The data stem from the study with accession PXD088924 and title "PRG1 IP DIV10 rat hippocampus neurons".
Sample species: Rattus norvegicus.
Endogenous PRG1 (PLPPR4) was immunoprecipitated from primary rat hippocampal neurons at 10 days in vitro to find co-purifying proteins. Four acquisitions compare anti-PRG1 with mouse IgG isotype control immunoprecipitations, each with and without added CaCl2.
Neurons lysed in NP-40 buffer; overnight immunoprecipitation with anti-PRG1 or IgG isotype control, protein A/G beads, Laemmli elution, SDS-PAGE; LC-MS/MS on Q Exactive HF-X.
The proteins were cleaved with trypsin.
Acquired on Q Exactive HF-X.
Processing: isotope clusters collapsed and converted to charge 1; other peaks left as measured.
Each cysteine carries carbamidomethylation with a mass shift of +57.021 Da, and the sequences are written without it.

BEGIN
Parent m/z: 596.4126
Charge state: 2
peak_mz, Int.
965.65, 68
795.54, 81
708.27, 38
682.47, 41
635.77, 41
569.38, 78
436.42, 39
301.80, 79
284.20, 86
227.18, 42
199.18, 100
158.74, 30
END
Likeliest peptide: LLGLLLPLLAR
Conf.: 99%
Alternatives: none close
Theoretical neutral mass: 1190.8115 Da | Error: -0.7 ppm | Cleavages seen: 5 of 10 | Protein match: Importin 4 (Predicted), isoform CRA_b (Ipo4, A6KH24) | Position in protein: 941-951 | Organism: Rattus norvegicus
Peaks accounted for: 569.38 y5 | 682.47 y6 | 795.54 y7 | 965.65 y9 | 227.18 b2 | 284.20 b3 | 199.18 a2